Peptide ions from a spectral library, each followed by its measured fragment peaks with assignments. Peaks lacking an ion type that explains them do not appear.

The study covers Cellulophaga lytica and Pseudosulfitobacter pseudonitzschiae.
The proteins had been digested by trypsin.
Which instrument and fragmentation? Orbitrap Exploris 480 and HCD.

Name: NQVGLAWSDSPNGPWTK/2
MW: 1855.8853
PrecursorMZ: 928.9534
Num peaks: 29
226.08 24 b2-NH3
243.11 100 b2
248.16 5 y2
270.18 4 int. VGL
325.15 7 b3-NH3
342.18 42 b3
382.17 16 b4-NH3
399.20 32 b4
495.26 9 b5-NH3
512.28 13 b5
531.29 14 y4
566.29 14 b6-NH3
583.32 12 b6
588.31 15 y5
752.37 5 b7-NH3
769.40 5 b7
799.41 37 y7
886.44 37 y8
1001.47 19 y9
1088.50 66 y10
1257.57 7 y11-NH3
1274.58 68 y11
1345.62 52 y12
1458.70 9 y13
1459.70 10 y13 isotope
1498.70 5 y14-NH3
1515.72 41 y14
1614.80 13 y15
1615.79 15 y15 isotope
Est. probability: 99%